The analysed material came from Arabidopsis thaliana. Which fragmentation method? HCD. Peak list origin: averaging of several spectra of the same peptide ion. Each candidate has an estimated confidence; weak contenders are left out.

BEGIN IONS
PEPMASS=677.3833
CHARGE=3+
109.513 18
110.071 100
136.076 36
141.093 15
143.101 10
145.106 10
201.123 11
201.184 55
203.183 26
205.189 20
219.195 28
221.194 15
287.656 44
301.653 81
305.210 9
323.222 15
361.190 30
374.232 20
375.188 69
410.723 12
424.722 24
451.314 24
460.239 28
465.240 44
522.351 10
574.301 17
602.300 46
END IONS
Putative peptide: [+304.2054]-C[+57.0215]HFVAIDIFTAK[+304.2054]
How sure: very high
Modifications: an iTRAQ 8-plex tag on the N-terminus, carbamidomethylation on C1 and an iTRAQ 8-plex tag on K12; Chemical formula: C80[13C]14H148N22[15N]2O23S; Matched intensity: 55%; Cleavages seen: 8 of 11; From protein: Eukaryotic translation initiation factor 5A-2 (ELF5A-2, Q93VP3); Residues: 57-68; Protein's organism: Arabidopsis thaliana; Order not shown by the fragments: I6-D7, I8-T10
Ions assigned: 110.071 Imm-H; 301.653 b2++; 305.210 whole tag; 375.188 b3++; 424.722 b4++; 451.314 y1; 460.239 b5++; 465.240 b1; 522.351 y2; 574.301 b7++; 602.300 b2